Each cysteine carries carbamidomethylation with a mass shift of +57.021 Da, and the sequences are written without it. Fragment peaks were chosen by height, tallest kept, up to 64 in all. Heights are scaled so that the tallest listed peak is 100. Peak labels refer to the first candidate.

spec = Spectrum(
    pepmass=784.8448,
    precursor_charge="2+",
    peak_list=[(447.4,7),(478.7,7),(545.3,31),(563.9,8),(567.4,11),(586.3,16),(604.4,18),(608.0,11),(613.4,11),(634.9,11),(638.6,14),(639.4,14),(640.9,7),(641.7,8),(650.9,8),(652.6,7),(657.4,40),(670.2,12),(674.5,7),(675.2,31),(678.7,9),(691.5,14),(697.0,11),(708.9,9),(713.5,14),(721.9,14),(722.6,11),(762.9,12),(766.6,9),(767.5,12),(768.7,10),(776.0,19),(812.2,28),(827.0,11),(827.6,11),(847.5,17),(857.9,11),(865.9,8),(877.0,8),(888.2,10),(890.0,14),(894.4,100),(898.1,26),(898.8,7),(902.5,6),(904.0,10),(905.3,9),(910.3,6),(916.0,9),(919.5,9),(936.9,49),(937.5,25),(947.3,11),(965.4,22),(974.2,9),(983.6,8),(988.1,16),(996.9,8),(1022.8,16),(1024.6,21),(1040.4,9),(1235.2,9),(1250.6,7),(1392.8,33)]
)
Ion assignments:
545.3	y6
586.3	b7-H2O
604.4	b7
657.4	b8-H2O
675.2	b8
713.5	y8
776.0	precursor-H2O 2+
894.4	y9
965.4	y10
1024.6	b11
1250.6	b13
1392.8	b15
Potential peptides:
1) STATSGVAT(ph)PAPEAASA, probable
Modified residues: phosphorylation on T9
Calculated monoisotopic mass: 1567.6767 Da
Mass error: -1.1 ppm
Bond coverage: 6 of 16
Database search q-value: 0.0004

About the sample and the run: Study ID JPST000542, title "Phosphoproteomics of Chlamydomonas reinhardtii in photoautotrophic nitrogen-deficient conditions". Sample details: organism: Chlamydomonas reinhardtii; material: cells; medium: photoautotrophic, nitrogen-deficient, air with 5% CO2. The digesting enzyme was trypsin. Instrument of acquisition: LTQ Orbitrap. Low-resolution MS/MS; allow 0.5 m/z on fragment masses.